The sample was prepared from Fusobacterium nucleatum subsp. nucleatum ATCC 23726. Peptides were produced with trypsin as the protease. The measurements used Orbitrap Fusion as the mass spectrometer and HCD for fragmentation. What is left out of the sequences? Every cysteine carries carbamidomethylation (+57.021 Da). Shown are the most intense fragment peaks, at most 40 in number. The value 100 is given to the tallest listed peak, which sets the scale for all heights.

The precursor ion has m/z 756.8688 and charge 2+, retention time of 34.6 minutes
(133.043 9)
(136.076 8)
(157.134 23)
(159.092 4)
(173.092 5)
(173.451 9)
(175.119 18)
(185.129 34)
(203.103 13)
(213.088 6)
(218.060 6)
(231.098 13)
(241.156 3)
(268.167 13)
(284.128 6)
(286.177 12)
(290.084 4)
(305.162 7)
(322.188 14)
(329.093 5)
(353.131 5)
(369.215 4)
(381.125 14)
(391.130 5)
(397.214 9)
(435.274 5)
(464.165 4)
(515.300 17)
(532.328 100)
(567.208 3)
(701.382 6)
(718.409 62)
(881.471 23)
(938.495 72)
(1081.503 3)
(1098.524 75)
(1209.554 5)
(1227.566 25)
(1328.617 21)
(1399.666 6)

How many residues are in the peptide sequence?
12 amino acid residues.

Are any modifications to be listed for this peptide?
The answer is no.

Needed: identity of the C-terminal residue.
Arginine (R).

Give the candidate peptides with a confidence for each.
LATECGYWPIFR
How sure: very strong

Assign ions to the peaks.
133.043 [Imm-C(cam)], 136.076 [Imm-Y], 157.134 [a2], 159.092 [Imm-W], 173.092 [int AT], 175.119 [y1], 185.129 [b2], 203.103 [int TE-CO], 213.088 [int TE-H2O], 218.060 [int CG], 231.098 [int TE], 268.167 [b3-H2O], 286.177 [b3], 290.084 [int EC], 305.162 [y2-NH3], 322.188 [y2], 381.125 [int CGY], 391.130 [int TEC], 397.214 [b4-H2O], 435.274 [y3], 515.300 [y4-NH3], 532.328 [y4], 567.208 [int CGYW], 701.382 [y5-NH3], 718.409 [y5], 881.471 [y6], 938.495 [y7], 1081.503 [y8-NH3], 1098.524 [y8], 1209.554 [y9-H2O], 1227.566 [y9], 1328.617 [y10], 1399.666 [y11]

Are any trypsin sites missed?
Missed sites: 0.